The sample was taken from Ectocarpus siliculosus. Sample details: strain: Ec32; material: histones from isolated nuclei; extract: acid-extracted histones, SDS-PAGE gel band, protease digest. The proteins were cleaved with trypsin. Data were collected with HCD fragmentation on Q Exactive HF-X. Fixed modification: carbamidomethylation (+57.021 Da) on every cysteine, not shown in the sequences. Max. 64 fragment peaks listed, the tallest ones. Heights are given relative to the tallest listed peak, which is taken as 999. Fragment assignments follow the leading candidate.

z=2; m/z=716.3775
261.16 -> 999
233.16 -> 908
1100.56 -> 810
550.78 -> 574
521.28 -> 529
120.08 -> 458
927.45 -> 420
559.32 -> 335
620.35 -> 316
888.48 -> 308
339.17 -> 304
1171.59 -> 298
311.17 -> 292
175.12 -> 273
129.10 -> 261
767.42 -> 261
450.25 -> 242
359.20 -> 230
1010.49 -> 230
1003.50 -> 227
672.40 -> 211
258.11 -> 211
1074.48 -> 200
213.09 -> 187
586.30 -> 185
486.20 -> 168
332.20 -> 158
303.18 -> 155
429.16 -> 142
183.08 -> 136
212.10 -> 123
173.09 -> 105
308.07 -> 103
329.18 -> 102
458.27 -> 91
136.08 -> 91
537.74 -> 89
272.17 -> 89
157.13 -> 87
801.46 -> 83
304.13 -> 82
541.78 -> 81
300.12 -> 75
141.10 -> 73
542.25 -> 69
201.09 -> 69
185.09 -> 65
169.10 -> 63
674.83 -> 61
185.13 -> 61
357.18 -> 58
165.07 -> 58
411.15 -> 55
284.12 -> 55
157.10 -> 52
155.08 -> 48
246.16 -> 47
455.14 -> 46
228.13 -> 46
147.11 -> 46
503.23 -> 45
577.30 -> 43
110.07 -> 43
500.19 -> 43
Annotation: 175.12 = y1, 272.17 = y2, 359.20 = y3, 458.27 = y4, 559.32 = y5, 672.40 = y6, 888.48 = y8, 1003.50 = y9, 1100.56 = y10, 550.78 = y10^2, 1171.59 = y11, 586.30 = y11^2, 261.16 = b2, 332.20 = b3, 541.78 = y10-H2O^2, 577.30 = y11-H2O^2, 233.16 = a2, 141.10 = int(AP-CO), 157.10 = int(SP-CO), 157.13 = int(LA-CO), 169.10 = int(AP), 185.09 = int(SP), 185.13 = int(LA), 213.09 = int(PD), 284.12 = int(APD), 300.12 = int(PDS), 429.16 = int(PDSE), 120.08 = immonium F
Candidate: FLAPDSEITVSPR
Match confidence: very strong
PTMs: none
Calculated monoisotopic mass: 1430.7405 Da
Precursor mass error: -0.1 ppm
Protein's organism: Ectocarpus siliculosus
Observed mass: 1430.740 Da
Probable co-eluting peptide: EAGVM(+15.99)CFVAFQR [z=2] - 201.09 = b2, 258.11 = b3, 303.18 = y2, 357.18 = b4, 450.25 = y3, 521.28 = y4, 620.35 = y5, 767.42 = y6, 927.45 = y7, 1074.48 = y8